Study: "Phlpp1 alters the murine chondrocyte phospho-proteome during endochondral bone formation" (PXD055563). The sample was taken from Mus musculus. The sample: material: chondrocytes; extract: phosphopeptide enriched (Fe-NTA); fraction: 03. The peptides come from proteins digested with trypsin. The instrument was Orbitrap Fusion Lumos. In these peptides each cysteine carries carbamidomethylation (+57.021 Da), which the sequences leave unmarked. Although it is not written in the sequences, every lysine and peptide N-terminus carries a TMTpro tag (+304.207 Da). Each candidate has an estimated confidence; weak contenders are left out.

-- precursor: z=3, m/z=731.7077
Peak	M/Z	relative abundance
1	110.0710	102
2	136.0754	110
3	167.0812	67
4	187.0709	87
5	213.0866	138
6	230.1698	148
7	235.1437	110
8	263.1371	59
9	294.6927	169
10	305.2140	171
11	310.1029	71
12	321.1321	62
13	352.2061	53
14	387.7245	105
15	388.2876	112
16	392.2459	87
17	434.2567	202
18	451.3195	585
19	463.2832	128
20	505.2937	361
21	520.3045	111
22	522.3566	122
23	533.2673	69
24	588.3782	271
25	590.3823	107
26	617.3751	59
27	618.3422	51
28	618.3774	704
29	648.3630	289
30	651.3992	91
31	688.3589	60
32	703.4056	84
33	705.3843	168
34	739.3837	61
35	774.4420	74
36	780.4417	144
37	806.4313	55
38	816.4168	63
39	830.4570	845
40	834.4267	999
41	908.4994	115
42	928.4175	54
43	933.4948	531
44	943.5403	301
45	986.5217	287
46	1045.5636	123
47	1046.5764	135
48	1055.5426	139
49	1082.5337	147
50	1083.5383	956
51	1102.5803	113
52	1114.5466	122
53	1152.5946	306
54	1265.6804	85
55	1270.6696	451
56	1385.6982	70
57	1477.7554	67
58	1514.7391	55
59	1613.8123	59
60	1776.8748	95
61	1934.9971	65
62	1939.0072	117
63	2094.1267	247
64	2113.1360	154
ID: EALPDLPS[Phospho]PDADHK - 99%
Modified residues: phosphorylation on S8
Elemental formula: C81[13C]14H152N19[15N]4O33P
Theoretical neutral mass: 2192.1012 Da
Matched intensity: 44%
Organism: Mus musculus
Observed mass: 2192.101 Da
Residues the ladder does not order: P4-D5, P7-S8, P9-D10
Explained peaks: imm(H) (110.07), int(DA) (187.07), int(PD) (213.09), y(2)(2+) (294.69), tag ion (305.21), y(3)(2+) (352.21), y(4)(2+) (387.72), b(1) (434.26), y(1) (451.32), b(2) (505.29), y(2) (588.38), a(3) (590.38), b(3) (618.38), y(3) (703.41), y(11)-H3PO4(2+) (739.38), y(4) (774.44), b(5) (830.46), b(6) (943.54), y(6) (986.52), y(7)-H3PO4 (1055.54), y(8)-H3PO4 (1152.59), y(9)-H3PO4 (1265.68), y(11)-H3PO4 (1477.76)